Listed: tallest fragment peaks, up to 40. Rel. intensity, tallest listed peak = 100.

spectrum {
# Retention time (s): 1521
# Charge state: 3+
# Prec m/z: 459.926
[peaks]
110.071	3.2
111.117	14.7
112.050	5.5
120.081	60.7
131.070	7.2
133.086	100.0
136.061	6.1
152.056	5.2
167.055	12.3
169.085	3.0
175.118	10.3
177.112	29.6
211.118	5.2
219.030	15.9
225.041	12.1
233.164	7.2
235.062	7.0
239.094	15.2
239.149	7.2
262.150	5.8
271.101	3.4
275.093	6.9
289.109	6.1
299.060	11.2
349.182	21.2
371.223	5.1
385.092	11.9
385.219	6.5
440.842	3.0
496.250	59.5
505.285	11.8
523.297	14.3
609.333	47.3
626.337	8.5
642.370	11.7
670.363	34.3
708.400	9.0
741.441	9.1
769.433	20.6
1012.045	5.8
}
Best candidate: ARPPTFVLFSSR
Probability: 99%
Could also be: nothing close
PTMs: none; Molecular formula: C64H100N18O16; Bond coverage: 7 of 11; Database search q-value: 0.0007; Source protein: GTPase Der (der, A0A0H3CA55)
Peak annotations: imm F = 120.081 | y1 = 175.118 | b2-NH3 = 211.118 | y2 = 262.150 | y3 = 349.182 | b7^2 = 385.219 | y4 = 496.250 | b5-H2O = 505.285 | b5 = 523.297 | y5 = 609.333 | a6 = 642.370 | b6 = 670.363 | y6 = 708.400 | a7 = 741.441 | b7 = 769.433

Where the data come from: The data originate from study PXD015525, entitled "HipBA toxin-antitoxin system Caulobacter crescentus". Sample origin: Caulobacter vibrioides NA1000. The study examines three hipBA toxin-antitoxin modules in Caulobacter crescentus and their role in antibiotic persistence and phosphorylation of aminoacyl-tRNA synthetases. These runs are an initial phosphoproteome of unstressed wild-type NA1000 in exponential growth, analysed as strong cation exchange fractions enriched for phosphopeptides. The sample: strain: NA1000; material: cells; genotype: wild type; time: exponential phase; medium: PYE; extract: SCX fraction, IMAC phosphopeptide enrichment. The enzyme used for digestion was trypsin. Acquisition details: instrument Q Exactive, fragmentation HCD.